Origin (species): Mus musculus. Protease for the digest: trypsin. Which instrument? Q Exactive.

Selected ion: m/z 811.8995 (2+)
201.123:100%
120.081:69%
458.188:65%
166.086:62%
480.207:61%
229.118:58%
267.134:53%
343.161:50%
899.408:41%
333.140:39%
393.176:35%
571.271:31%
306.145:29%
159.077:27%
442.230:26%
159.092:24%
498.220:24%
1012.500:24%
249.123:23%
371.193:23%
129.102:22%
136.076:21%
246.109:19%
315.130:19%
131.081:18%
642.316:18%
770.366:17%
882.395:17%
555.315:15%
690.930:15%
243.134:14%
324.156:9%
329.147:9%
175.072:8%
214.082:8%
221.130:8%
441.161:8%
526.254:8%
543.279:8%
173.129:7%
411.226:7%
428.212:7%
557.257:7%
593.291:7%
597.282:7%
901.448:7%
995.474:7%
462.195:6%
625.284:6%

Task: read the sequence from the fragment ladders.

Taking the precursor at m/z 811.8995 with its charge of 2+, we get a neutral mass of 1621.784 Da.

The y-ion series, read from the C-terminus, with a start of 19.018 (water plus a proton):
y1 166.086: +147.068 = F
y2 267.134: +101.048 = T
y3 324.156: +57.022 = G
y5 498.220: +174.064 = possibly A + C, or S + S
Step from the final y ion to the whole peptide (MH+): 1124.57 = unidentified residues

Reading the b ions from the N-terminus, with a proton (1.007) as the start:
b2 229.118: +228.111 = possibly D + L/I, or E + V, or M + P
b3 343.161: +114.043 = N
b4 458.188: +115.027 = D
b5 571.271: +113.083 = L/I
b6 642.316: +71.045 = A
b7 770.366: +128.050 = Q
b8 899.408: +129.042 = E
b9 1012.500: +113.092 = L/I

Across the two ladders, b 1012.500 to the complement of y 498.220: 113.08 = L/I

Together the steps give [228.111 Da]NDLAQELL[174.064 Da]GTF, with each open stretch written as its mass. Leu and Ile weigh the same, so both are written L.

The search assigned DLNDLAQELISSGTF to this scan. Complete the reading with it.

DL weighs 228.111, for the gap of 228.111.
SS weighs 174.064, for the gap of 174.064.
Peptide mass: 1621.784 Da (calculated).

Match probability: 0.99
Ions assigned:
120.081 Imm-F
131.081 int(GT-CO)
159.077 int(GT)
166.086 y1
175.072 int(SS)
201.123 a2
229.118 b2
243.134 int(EL)
246.109 int(SGT)
249.123 y2-H2O
267.134 y2
306.145 y3-H2O
324.156 y3
329.147 int(AQE)
333.140 int(SSGT)
343.161 b3
371.193 int(QEL)
393.176 y4-H2O
428.212 int(DLAQ)
441.161 b4-NH3
442.230 int(LAQE)
458.188 b4
480.207 y5-H2O
498.220 y5
543.279 a5
571.271 b5
593.291 y6-H2O
625.284 b6-NH3
642.316 b6
770.366 b7
899.408 b8
995.474 b9-NH3
1012.500 b9